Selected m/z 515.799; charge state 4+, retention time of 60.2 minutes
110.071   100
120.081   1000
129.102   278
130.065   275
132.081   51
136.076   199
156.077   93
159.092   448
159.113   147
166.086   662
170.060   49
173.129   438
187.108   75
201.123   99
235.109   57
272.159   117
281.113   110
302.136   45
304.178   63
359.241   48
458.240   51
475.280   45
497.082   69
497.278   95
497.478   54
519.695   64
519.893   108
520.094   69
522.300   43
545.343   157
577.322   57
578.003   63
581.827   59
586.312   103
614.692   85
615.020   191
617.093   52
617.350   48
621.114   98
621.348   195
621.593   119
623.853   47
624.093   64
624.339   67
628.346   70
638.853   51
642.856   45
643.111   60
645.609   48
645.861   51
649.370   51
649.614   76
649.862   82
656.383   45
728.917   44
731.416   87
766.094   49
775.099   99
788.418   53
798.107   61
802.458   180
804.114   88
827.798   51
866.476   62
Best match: SIQKFGERALKAWSVARL
Match probability: 90%
Modified residues: none
Elemental formula: C94H154N28O24
Explained intensity: 36%
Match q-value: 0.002
Protein match: Albumin (ALB, P02769)
Location: 225-242
Species: Bos taurus
Neutral mass: 2059.167 Da
Peak assignments: y3 359.241, y5 545.343, y6 731.416, y7 802.458, y13(2+) 728.917, y15(3+) 578.003, b2 201.123, b11-NH3(2+) 621.348, b12-H2O(2+) 656.383, a2 173.129, Imm-F 120.081, Imm-W 159.092

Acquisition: The study's record names Escherichia coli and Homo sapiens. The study asks whether proteasome-derived peptides act as antimicrobial defense peptides and how proteasome composition changes during bacterial infection. A549 lung epithelial cells were infected with Salmonella enterica for 1 or 4 hours in triplicate and analysed by whole-cell shotgun proteomics, peptidomics of proteasome-derived peptides (MAPP) and proteasome pull-down proteomics. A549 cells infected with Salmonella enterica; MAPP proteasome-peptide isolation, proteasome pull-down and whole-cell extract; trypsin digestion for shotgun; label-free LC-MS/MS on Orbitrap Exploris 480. Conditions of this sample: strain: A549; material: cells. Take into account that no protease digestion was applied to these peptides. MS instrument: Orbitrap Exploris 480 | fragmentation: HCD.